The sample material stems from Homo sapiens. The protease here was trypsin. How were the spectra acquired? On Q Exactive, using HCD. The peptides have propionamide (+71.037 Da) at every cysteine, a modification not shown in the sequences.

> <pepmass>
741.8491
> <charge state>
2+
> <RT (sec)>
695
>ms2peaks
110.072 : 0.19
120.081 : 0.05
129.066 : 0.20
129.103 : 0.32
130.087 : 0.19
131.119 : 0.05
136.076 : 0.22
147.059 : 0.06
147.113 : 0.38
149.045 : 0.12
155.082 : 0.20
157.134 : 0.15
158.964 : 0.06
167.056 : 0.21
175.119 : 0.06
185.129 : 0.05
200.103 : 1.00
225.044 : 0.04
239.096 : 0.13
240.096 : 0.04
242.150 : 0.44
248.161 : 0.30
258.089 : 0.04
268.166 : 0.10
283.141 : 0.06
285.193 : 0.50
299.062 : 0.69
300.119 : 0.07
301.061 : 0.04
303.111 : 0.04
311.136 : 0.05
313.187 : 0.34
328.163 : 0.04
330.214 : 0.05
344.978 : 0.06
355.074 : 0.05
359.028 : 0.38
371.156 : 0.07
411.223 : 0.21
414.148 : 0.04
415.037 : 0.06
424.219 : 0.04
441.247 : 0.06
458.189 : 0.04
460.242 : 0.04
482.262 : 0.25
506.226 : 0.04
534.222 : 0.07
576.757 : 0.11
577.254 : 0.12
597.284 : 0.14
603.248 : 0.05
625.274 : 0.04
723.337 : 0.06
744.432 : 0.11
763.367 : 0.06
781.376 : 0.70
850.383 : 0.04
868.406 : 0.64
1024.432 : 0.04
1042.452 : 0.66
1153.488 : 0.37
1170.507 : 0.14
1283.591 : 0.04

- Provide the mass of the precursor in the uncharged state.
  Applying (m/z − 1.00728) × 2 yields 1481.684 Da.

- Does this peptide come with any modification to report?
  No modifications to list.

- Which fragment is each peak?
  {"b2": 129.066, "y1-H2O": 129.103, "y1-NH3": 130.087, "Imm-Y": 136.076, "y1": 147.113, "internal-AL-CO": 157.134, "internal-AL": 185.129, "b3": 200.103, "internal-LQ": 242.150, "y2": 248.161, "a4": 285.193, "internal-PSD": 300.119, "internal-QC": 303.111, "b4": 313.187, "internal-PSDA": 371.156, "y3": 411.223, "b5-NH3": 424.219, "b5": 441.247, "y4": 482.262, "internal-PSDAY": 534.222, "y10-H2O^2": 576.757, "y10-H2O^2 M+1": 577.254, "y5": 597.284, "y7-H2O": 763.367, "y7": 781.376, "y8": 868.406, "y9-H2O": 1024.432, "y9": 1042.452, "y10-NH3": 1153.488, "y10": 1170.507, "y11": 1283.591}

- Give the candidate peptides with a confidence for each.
  AGALQCSPSDAYTK
Estimated confidence: near certain, 99%

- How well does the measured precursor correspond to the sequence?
  Expected m/z 741.8483; deviation +1.1 ppm.

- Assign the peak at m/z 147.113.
  The identity of the m/z 147.113 peak is y1: the last residue (K), charge 1+.

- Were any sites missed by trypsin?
  No missed cleavages.